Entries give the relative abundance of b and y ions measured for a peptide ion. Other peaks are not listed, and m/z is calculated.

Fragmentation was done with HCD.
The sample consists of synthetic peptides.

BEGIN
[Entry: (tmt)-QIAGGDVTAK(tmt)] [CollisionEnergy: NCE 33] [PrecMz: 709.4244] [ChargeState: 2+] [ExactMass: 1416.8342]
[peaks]
358.23  1.00 b1+;
376.28  0.38 y1+;
447.31  0.23 y2+;
471.31  0.61 b2+;
542.35  0.40 b3+;
548.36  0.23 y3+;
599.37  0.07 b4+;
647.43  0.65 y4+;
771.42  0.60 b6+;
819.48  0.10 y6+;
870.49  0.12 b7+;
876.50  0.45 y7+;
947.54  0.79 y8+;
971.54  0.13 b8+;
1042.57  0.08 b9+;
1060.62  0.57 y9+
END

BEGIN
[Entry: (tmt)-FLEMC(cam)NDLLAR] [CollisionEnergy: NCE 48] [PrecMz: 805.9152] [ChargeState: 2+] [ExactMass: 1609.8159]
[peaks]
175.12  1.00 y1+;
246.16  0.19 y2+;
359.24  0.09 y3+;
377.24  0.79 b1+;
472.32  0.52 y4+;
490.32  0.32 b2+;
587.35  0.04 y5+;
619.37  0.62 b3+;
701.39  0.02 y6+;
750.41  0.14 b4+;
861.42  0.02 y7+;
910.44  0.04 b5+;
992.47  0.03 y8+;
1024.48  0.02 b6+;
1121.51  0.02 y9+;
1139.51  0.09 b7+;
1234.59  0.01 y10+
END

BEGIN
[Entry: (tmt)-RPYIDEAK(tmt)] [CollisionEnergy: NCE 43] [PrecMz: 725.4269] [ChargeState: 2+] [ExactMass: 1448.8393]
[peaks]
376.28  0.43 y1+;
386.27  1.00 b1+;
437.75  0.08 b5++;
447.31  0.48 y2+;
576.36  0.62 y3+;
646.39  0.10 b3+;
691.38  0.27 y4+;
759.47  0.07 b4+;
804.47  0.10 y5+;
874.50  0.85 b5+;
967.53  0.05 y6+;
1003.54  0.11 b6+;
1064.58  0.50 y7+;
1074.58  0.08 b7+
END

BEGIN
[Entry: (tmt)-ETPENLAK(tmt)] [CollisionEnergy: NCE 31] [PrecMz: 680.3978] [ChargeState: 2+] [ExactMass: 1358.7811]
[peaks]
359.21  0.52 b1+;
376.28  0.29 y1+;
447.31  0.22 y2+;
460.26  0.76 b2+;
501.30  0.11 y7++;
560.40  0.05 y3+;
674.44  0.27 y4+;
686.36  0.19 b4+;
800.40  0.13 b5+;
803.48  0.04 y5+;
900.54  1.00 y6+;
913.48  0.15 b6+;
984.52  0.22 b7+;
1001.58  0.39 y7+
END

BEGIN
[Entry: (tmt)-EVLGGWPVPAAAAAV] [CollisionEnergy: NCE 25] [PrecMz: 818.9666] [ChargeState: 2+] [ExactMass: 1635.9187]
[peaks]
189.12  0.03 y2+;
260.16  0.02 y3+;
331.20  0.02 y4+;
402.23  0.02 y5+;
458.28  0.02 b2+;
570.32  0.20 y7+;
628.39  0.02 b4+;
685.41  0.05 b5+;
766.45  0.05 y9+;
871.49  0.37 b6+;
968.54  0.02 b7+;
1067.61  1.00 b8+;
1235.70  0.03 b10+;
1306.74  0.03 b11+;
1377.77  0.03 b12+
END

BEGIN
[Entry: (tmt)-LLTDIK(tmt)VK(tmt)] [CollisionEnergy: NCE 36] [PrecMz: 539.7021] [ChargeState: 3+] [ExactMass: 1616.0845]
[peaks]
343.25  0.19 b1+;
376.28  0.17 y1+;
416.80  0.05 y3++;
456.34  0.11 b2+;
473.35  1.00 y4++;
475.34  0.10 y2+;
530.86  0.06 y5++;
557.39  0.04 b3+;
571.88  0.10 b6++;
581.38  0.15 y6++;
621.42  0.06 b7++;
637.93  0.29 y7++;
672.41  0.48 b4+;
785.50  0.03 b5+;
832.60  0.03 y3+;
1060.71  0.01 y5+;
1161.76  0.01 y6+
END

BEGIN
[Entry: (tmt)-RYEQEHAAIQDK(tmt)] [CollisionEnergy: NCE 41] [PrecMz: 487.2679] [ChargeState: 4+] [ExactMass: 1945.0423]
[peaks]
246.15  0.02 y2++;
339.69  0.06 b3++;
358.18  0.28 b6+++;
376.28  0.46 y1+;
381.86  0.05 b7+++;
403.72  0.12 b4++;
405.54  0.02 b8+++;
468.24  0.79 b5++;
491.30  0.31 y2+;
536.77  1.00 b6++;
572.29  0.31 b7++;
607.81  0.14 b8++;
619.36  0.26 y3+;
732.45  0.03 y4+;
806.44  0.03 b4+;
935.48  0.16 b5+
END

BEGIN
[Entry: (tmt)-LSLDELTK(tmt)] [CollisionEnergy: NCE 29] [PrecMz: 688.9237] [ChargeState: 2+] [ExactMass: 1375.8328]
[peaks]
343.25  0.68 b1+;
376.28  0.39 y1+;
430.29  0.26 b2+;
477.32  0.34 y2+;
543.37  0.21 b3+;
590.41  0.35 y3+;
658.40  1.00 b4+;
719.45  0.98 y4+;
787.44  0.27 b5+;
834.48  0.26 y5+;
900.52  0.16 b6+;
947.56  0.13 y6+;
1001.57  0.13 b7+;
1034.59  0.49 y7+
END

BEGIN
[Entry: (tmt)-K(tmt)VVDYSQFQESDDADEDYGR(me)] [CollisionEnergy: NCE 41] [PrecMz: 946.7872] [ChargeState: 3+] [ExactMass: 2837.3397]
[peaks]
189.13  0.25 y1+;
246.16  0.05 y2+;
294.22  0.11 b1++;
343.75  0.15 b2++;
393.29  0.11 b3++;
409.22  0.72 y3+;
450.80  1.00 b4++;
524.25  0.10 y4+;
532.33  0.15 b5++;
575.85  0.18 b6++;
587.43  0.21 b1+;
639.88  0.14 b7++;
653.29  0.22 y5+;
686.50  0.10 b2+;
713.41  0.03 b8++;
768.32  0.04 y6+;
785.56  0.06 b3+;
839.35  0.15 y7+;
900.59  0.22 b4+;
954.38  0.08 y8+;
1063.66  0.04 b5+;
1069.41  0.03 y9+;
1150.69  0.04 b6+;
1156.44  0.04 y10+;
1278.75  0.02 b7+;
1285.48  0.03 y11+
END

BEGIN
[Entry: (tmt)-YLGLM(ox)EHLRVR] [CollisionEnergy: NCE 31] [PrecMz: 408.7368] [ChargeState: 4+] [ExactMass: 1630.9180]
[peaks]
175.12  0.13 y1+;
272.19  0.04 y4++;
274.19  0.03 y2+;
319.51  0.02 y7+++;
340.72  0.29 y5++;
357.20  0.04 y8+++;
376.21  0.01 y9+++;
393.23  0.94 b1+;
405.24  0.35 y6++;
430.29  0.02 y3+;
478.76  0.58 y7++;
506.32  0.26 b2+;
535.30  0.09 y8++;
543.37  0.02 y4+;
563.34  1.00 b3+;
563.81  0.17 y9++;
676.42  0.13 b4+;
680.43  0.01 y5+
END